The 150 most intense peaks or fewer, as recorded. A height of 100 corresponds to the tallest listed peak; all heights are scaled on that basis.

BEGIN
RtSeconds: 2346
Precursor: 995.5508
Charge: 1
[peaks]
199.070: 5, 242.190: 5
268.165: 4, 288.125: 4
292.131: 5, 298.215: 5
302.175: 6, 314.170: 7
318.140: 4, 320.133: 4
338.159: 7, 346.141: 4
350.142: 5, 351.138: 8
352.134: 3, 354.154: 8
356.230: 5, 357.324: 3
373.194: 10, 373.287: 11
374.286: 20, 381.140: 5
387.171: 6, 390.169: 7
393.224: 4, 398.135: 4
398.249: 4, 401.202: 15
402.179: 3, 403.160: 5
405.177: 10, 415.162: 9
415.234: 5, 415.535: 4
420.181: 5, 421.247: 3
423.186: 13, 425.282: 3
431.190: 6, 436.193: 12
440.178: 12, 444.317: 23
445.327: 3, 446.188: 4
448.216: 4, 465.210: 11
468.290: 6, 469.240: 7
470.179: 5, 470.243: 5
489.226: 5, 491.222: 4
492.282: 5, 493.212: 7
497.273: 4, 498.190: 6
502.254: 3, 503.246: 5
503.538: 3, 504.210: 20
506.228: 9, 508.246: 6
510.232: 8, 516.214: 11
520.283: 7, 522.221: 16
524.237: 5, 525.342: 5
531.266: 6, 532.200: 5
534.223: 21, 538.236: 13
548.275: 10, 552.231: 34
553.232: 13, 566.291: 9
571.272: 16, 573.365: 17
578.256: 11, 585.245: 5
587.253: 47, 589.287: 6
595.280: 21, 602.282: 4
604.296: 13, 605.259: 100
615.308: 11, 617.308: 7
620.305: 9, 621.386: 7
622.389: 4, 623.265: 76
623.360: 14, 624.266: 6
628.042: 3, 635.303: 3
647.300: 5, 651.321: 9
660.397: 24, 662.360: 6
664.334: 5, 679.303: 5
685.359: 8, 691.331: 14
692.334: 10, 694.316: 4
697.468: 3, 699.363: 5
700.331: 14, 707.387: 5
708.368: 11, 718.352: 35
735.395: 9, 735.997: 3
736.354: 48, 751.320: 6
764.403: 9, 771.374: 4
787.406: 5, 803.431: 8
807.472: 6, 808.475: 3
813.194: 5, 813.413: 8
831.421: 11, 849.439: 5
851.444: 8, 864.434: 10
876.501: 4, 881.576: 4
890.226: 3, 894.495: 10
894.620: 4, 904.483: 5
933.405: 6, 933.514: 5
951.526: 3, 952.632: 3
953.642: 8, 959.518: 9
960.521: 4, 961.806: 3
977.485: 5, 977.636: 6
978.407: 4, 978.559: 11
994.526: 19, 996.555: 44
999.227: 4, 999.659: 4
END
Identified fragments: b6-H2O 605.259 | b6 623.265 | b7 736.354 | b7-H2O 718.352 | b5 552.231 | y6 660.397 | y4 444.317 | b5-H2O 534.223 | a6 595.280 | y5 573.365 | int(SEAL) 401.202 | b5 13C 553.232 | b4 423.186 | b8-H2O 831.421 | y3 373.287 | a7 708.368 | y8 894.495 | b4-H2O 405.177 | int(EAL) 314.170 | y7 807.472 | b6 13C 624.266 | int(ALL) 298.215 | a5 524.237 | y2-H2O 242.190 | b8 849.439 | int(SEA) 288.125 | y8-H2O 876.501 | y4 13C 445.327 | y7 13C 808.475
ID: TSFSEALLK
Confidence: 99%
Molecular formula: C45H74N10O15 | Mass error: +10.1 ppm | Intensity explained: 38% | Protein match: Interleukin enhancer-binding factor 2 (ILF2, Q12905) | Location: 51-59 | Protein's organism: Homo sapiens | Precursor neutral mass: 994.544 Da

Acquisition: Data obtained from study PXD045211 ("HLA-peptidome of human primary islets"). Biological source: Homo sapiens. Recorded for this sample: material: pancreatic islets; clinical group: non-diabetic donor; treatment: none (untreated); extract: HLA class I-bound peptides (W6/32 immunoprecipitation). The peptides were measured without protease digestion. The instrument was timsTOF SCP.